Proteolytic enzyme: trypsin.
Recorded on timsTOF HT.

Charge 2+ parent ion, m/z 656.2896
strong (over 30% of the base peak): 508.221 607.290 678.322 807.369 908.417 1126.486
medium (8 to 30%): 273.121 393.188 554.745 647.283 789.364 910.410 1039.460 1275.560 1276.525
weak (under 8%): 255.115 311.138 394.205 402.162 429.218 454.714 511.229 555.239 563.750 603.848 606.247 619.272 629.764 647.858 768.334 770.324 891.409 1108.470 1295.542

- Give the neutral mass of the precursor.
  1310.565 Da. Working: subtract the proton mass 1.00728 from the m/z, then multiply by 2.

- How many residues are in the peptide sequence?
  It has 12 residues.

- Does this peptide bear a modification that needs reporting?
  None to report.

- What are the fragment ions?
  y4 (508.221) | y5 (607.290) | y6 (678.322) | y7 (807.369) | y8 (908.417) | y8^2 (454.714) | y9 (1039.460) | y10 (1126.486) | y10^2 (563.750) | b3 (273.121) | y7-H2O (789.364) | y9-H2O^2 (511.229) | y10-H2O (1108.470) | y10-H2O^2 (554.745) | y10-NH3^2 (555.239) | y11-NH3^2 (619.272) | prec-H2O^2 (647.283)

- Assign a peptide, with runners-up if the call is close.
  1) GQSMTEAVDSMR (confidence 99%)

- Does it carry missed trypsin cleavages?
  No missed sites.

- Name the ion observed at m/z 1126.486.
  The m/z 1126.486 peak is y10, meaning the last 10 residues (SMTEAVDSMR), charge 1+.

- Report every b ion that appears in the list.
  b3.

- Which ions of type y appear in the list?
  y4, y5, y6, y7, y8, y9 and y10.